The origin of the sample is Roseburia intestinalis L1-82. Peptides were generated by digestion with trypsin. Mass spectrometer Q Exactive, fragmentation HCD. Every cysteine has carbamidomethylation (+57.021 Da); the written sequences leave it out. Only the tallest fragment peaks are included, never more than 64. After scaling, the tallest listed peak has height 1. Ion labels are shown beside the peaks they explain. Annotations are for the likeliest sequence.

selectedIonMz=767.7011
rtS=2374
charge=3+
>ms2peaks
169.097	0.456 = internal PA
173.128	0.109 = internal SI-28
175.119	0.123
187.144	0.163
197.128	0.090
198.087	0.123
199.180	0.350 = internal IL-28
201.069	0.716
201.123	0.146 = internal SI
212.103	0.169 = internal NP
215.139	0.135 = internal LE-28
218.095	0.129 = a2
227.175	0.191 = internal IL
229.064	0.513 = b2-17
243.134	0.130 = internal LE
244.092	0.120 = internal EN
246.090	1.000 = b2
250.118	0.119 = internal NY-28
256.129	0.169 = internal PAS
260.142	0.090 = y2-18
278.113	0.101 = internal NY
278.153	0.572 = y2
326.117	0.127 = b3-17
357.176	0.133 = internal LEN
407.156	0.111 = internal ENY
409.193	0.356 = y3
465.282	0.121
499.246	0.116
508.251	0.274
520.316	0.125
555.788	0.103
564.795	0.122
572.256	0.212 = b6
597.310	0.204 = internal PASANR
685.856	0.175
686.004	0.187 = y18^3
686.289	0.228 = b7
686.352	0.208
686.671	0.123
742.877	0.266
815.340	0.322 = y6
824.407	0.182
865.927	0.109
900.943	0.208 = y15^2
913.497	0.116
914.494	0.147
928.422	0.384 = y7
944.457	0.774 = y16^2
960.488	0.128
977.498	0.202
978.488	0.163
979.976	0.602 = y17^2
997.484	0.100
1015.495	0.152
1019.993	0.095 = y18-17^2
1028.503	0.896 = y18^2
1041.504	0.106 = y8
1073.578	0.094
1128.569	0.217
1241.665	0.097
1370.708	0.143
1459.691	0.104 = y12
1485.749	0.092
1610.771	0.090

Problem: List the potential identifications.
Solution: MNPASANRPAYSILENYMMK
ID confidence: 99%